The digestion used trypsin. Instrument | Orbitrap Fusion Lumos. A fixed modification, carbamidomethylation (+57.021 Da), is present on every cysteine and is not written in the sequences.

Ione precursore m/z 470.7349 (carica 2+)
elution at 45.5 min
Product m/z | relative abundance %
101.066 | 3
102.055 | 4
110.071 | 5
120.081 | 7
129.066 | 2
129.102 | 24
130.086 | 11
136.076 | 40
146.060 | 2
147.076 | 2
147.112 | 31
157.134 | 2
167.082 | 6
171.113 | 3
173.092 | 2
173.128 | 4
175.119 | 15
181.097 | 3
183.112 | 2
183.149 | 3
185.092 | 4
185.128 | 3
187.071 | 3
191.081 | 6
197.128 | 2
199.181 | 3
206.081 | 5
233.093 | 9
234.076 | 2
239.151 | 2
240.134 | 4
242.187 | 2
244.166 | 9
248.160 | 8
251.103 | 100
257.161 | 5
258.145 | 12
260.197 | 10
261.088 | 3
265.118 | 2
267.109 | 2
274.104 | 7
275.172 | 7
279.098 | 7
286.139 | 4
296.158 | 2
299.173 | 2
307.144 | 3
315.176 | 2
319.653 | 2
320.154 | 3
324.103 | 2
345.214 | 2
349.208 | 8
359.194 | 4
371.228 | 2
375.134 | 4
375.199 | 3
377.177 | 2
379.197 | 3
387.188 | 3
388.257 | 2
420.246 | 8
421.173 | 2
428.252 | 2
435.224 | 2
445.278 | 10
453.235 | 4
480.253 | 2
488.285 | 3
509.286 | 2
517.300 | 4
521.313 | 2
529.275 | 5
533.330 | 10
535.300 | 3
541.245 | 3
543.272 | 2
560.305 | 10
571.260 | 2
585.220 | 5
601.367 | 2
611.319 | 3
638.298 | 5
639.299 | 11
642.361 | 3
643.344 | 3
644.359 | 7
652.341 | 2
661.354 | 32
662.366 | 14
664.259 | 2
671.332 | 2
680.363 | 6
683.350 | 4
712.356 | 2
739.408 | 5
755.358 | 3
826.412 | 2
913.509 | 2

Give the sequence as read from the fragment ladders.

With a charge of 2+, the precursor at m/z 470.7349 amounts to 939.455 Da as a neutral molecule.

y ions in order from the C-terminus, measured from water plus a proton (19.018):
y1 147.112: +128.094 = K
y2 248.160: +101.048 = T
y3 349.208: +101.048 = T
y4 420.246: +71.038 = A
y5 533.330: +113.084 = L/I
y6 662.366: +129.036 = E
Going from the last y ion to the whole peptide (MH+): 278.10 = a gap that could be D + Y, or F + M

Combined: [278.10 Da]ELATTK. These steps give only the mass of each gap. Leu and Ile weigh the same, so both are written L.

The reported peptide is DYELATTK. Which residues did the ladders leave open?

Gap 278.10 -> DY (278.090)
Its calculated mass is 939.455 Da, and the precursor gives 939.455.

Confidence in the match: very strong, 99%
Peak labels:
  251.103 a2
  136.076 immonium Y
  147.112 y1
  129.102 y1-H2O
  662.366 y6
  130.086 y1-NH3
  533.330 y5
  248.160 y2
  420.246 y4
  349.208 y3
  644.359 y6-H2O
  279.098 b2
  102.055 immonium E
  261.088 b2-H2O
Probably mixed in: DYTDGLQK/2 at m/z 470.22, with y2 275.172, y3 388.257, y4 445.278, y5 560.305, y6 661.354